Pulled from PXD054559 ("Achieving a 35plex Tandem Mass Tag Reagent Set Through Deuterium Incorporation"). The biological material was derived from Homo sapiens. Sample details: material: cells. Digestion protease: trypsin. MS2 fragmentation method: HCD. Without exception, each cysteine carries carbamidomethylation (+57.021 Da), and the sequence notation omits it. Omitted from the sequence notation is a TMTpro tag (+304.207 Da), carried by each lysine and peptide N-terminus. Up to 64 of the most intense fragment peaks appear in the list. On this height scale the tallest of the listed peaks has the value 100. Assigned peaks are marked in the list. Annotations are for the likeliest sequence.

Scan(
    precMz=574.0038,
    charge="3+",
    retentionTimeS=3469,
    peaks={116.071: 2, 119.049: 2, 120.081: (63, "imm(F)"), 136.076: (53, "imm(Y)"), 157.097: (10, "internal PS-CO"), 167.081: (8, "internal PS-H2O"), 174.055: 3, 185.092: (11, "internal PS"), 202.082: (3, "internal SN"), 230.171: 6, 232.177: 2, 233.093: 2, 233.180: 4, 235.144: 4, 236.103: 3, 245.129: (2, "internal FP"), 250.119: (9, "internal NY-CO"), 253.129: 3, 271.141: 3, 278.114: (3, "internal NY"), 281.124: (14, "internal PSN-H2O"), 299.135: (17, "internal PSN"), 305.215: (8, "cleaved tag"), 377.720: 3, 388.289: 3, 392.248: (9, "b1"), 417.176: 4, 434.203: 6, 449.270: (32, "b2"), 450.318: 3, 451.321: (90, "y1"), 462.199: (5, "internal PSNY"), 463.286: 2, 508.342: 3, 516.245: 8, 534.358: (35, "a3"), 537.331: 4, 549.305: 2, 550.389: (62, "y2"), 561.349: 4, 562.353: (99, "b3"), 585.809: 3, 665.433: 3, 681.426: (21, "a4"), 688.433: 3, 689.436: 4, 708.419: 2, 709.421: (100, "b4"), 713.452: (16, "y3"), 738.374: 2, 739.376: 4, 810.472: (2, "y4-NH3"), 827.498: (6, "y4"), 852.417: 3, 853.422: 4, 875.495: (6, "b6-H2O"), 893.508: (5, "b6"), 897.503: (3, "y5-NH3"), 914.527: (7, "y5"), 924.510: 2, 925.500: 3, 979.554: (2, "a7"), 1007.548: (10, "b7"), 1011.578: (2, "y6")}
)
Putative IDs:
  SGIFPSNYVK 99%
PTMs: only the fixed ones
Formula: C68[13C]14H128N14[15N]4O21
Mass error: +2.5 ppm
Bonds covered: 9 of 9
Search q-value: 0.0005
Precursor neutral mass: 1718.990 Da
Order taken from the database: none